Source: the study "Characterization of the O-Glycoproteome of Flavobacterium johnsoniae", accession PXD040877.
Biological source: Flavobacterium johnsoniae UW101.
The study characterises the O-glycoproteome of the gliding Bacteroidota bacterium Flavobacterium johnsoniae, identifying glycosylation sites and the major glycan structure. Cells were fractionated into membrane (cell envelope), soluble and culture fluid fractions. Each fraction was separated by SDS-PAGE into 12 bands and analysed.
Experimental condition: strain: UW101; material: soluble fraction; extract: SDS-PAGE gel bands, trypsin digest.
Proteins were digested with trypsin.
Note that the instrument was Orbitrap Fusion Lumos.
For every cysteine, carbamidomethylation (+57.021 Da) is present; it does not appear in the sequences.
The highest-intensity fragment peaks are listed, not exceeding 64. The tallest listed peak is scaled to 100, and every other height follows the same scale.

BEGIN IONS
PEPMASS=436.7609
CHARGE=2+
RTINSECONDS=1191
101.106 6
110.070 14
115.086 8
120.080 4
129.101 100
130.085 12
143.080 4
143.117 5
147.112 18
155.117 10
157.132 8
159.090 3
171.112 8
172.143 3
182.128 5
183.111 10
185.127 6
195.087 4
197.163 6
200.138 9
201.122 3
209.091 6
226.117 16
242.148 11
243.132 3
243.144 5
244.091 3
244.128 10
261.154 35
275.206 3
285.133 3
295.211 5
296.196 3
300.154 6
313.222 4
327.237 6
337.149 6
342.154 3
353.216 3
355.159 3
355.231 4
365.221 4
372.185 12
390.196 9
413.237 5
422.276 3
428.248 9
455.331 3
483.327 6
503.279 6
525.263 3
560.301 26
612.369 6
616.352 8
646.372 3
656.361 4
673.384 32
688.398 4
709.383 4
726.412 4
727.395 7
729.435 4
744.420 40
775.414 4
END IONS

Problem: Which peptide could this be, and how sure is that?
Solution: KALGLENK (0.99)

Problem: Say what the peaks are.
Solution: 101.106 [a1] | 129.101 [y1-H2O] | 130.085 [y1-NH3] | 143.117 [internal-LG-CO] | 147.112 [y1] | 157.132 [internal-AL-CO] | 171.112 [internal-LG] | 172.143 [a2] | 182.128 [b2-H2O] | 183.111 [b2-NH3] | 185.127 [internal-AL] | 200.138 [b2] | 242.148 [internal-ALG] | 243.132 [internal-LE] | 243.144 [y2-H2O] | 244.091 [internal-EN] | 244.128 [y2-NH3] | 261.154 [y2] | 295.211 [b3-H2O] | 296.196 [b3-NH3] | 300.154 [internal-GLE] | 313.222 [b3] | 353.216 [b4-NH3] | 355.231 [internal-ALGL] | 372.185 [y3-H2O] | 390.196 [y3] | 413.237 [internal-LGLE] | 428.248 [precursor-NH3^2] | 455.331 [a5] | 483.327 [b5] | 503.279 [y4] | 560.301 [y5] | 612.369 [b6] | 656.361 [y6-NH3] | 673.384 [y6] | 709.383 [b7-NH3] | 726.412 [b7] | 727.395 [y7-NH3] | 744.420 [y7]

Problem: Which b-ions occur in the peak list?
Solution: b2, b3, b5, b6 and b7.

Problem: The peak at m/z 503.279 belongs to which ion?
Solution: Peak m/z 503.279 -> y4: the last 4 residues (LENK), charge 1+.

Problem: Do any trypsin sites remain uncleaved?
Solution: It contains 1, located after K1.